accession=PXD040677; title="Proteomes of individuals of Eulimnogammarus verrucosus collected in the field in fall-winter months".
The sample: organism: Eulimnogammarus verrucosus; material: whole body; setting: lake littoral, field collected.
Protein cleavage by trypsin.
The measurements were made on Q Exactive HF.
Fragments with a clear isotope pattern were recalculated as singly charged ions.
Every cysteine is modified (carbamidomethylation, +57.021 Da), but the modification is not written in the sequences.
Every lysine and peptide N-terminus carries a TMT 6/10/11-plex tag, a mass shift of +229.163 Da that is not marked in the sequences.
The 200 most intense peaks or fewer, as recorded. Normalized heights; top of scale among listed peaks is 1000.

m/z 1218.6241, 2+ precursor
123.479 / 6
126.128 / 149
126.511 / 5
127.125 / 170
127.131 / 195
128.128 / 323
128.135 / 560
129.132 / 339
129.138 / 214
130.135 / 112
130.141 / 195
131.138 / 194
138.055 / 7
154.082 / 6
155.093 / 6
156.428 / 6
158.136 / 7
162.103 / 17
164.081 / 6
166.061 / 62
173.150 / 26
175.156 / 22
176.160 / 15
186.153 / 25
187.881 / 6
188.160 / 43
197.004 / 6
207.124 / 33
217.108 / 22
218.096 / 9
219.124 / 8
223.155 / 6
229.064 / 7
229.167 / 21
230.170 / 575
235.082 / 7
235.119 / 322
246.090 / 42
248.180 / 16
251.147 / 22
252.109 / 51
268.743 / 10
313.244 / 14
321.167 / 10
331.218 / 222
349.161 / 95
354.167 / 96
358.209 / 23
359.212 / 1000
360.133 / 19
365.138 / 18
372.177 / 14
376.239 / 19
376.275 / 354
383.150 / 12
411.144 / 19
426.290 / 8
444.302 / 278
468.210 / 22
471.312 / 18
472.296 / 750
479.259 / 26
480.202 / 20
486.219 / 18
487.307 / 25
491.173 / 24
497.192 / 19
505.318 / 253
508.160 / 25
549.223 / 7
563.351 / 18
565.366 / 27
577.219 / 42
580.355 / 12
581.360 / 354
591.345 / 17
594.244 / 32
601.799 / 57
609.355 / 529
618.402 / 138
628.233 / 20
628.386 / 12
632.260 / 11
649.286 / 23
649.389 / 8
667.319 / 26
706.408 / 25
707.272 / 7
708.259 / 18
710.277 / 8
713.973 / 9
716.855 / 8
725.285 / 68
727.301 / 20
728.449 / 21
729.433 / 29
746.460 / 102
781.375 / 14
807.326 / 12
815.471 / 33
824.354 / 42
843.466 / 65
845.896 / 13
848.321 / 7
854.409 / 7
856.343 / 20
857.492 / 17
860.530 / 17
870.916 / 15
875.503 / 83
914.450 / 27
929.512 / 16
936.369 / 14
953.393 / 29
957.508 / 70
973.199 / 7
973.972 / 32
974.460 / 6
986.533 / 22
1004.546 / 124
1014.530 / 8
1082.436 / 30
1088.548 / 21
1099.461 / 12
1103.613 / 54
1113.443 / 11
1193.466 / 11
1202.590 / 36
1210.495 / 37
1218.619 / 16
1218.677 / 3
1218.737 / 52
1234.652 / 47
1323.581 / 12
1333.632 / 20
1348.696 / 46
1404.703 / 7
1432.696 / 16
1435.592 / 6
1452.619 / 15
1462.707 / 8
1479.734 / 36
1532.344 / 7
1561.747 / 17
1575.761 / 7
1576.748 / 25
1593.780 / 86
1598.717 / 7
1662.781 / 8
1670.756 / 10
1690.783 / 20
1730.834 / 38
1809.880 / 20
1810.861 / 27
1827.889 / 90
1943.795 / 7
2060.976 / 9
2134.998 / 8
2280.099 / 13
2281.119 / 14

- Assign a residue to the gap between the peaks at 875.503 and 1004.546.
  The residue matching the gap of 129.043 is glutamate (E), residue mass 129.043.

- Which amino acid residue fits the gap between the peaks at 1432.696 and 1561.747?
  That is a gap of 129.051, so it matches glutamate (E) (residue mass 129.043).

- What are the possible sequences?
  EIHPHNMNMVEEQIEK (confidence 99%)

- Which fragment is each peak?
  359.21 b1+, 472.30 b2+, 230.17 intact tag, 128.14 reporter, 609.36 b3+, 581.36 a3+, 376.28 y1+, 129.13 reporter, 128.13 reporter, 235.12 int(HP), 444.30 a2+, 505.32 y2+, 331.22 a1+, 129.14 reporter, 130.14 reporter, 127.13 reporter, 131.14 reporter, 127.13 reporter, 126.13 reporter, 618.40 y3+, 1004.55 y6+, 130.14 reporter, 746.46 y4+, 349.16 int(PHN), 1827.89 y13+, 1593.78 y11+, 875.50 y5+, 957.51 b6+, 725.29 int(PHNMNM), 843.47 b5+, 601.80 b8++, 1103.61 y7+, 252.11 int(HN), 1234.65 y8+, 1348.70 y9+, 246.09 int(NM), 1730.83 y12+, 1479.73 y10+, 1202.59 b8+, 815.47 a5+, 207.12 int(HP-CO), 973.97 y14-H2O++, 594.24 int(PHNMN), 729.43 y4-NH3+, 1810.86 y13-NH3+, 914.45 y13++, 667.32 b9++, 706.41 b4+, 487.31 y2-H2O+, 1576.75 y11-NH3+, 491.17 int(NMNM), 986.53 y6-H2O+, 251.15 int(IH), 728.45 y4-H2O+, 1088.55 b7+, 1809.88 y13-H2O+, 1333.63 b9+, 1690.78 b12+, 480.20 int(PHNM), 497.19 int(HNMN), 360.13 int(NMN), 486.22 int(HPHN), 857.49 y5-H2O+, 591.35 b3-H2O+, 1561.75 b11+, 929.51 a6+, 1432.70 b10+, 1218.62 precursor++, 781.38 b11++, 372.18 int(HPH), 845.90 b12++, 383.15 int(HNM), 218.10 int(NM-CO), 2060.98 b15+, 1462.71 y10-NH3+, 1662.78 a12+, 716.86 b10++, 1575.76 y11-H2O+, 1404.70 a10+, 974.46 y14-NH3++, 223.16 int(IH-CO)

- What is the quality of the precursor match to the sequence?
  Since the calculated m/z is 1218.6244, the error works out to -0.3 ppm.